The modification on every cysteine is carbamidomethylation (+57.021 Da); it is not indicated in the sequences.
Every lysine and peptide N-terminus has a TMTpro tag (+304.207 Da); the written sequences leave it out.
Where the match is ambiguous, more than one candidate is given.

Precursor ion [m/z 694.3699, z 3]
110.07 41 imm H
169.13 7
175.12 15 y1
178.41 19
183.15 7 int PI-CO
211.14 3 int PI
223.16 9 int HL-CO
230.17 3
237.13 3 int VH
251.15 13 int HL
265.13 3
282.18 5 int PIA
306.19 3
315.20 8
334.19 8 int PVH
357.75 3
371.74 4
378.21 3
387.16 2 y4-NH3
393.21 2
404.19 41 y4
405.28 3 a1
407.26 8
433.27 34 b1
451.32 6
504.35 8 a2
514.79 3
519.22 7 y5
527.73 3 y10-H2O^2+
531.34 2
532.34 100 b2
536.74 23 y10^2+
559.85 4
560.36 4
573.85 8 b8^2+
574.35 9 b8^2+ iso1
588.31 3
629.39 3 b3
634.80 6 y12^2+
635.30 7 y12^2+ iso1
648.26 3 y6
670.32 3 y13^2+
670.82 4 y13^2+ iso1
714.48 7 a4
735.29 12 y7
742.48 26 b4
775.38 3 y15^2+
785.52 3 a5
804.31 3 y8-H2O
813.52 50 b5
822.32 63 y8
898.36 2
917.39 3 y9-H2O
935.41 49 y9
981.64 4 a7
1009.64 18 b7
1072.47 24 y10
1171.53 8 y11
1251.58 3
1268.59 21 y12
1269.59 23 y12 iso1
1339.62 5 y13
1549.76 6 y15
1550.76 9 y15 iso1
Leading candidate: QVPIAPVHLSSEDGGDR (99%)
Chemical formula: C83[13C]7H146N24[15N]2O30
Explained intensity: 89%
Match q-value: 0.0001
Protein: Myosin phosphatase Rho-interacting protein (MPRIP, Q6WCQ1)
Protein's organism: Homo sapiens
Stretches of unproven order: G14-D16

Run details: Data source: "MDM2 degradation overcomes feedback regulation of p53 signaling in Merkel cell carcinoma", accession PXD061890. Species of origin: Homo sapiens. Protease: trypsin. MS instrument: Orbitrap Fusion Lumos | fragmentation: HCD.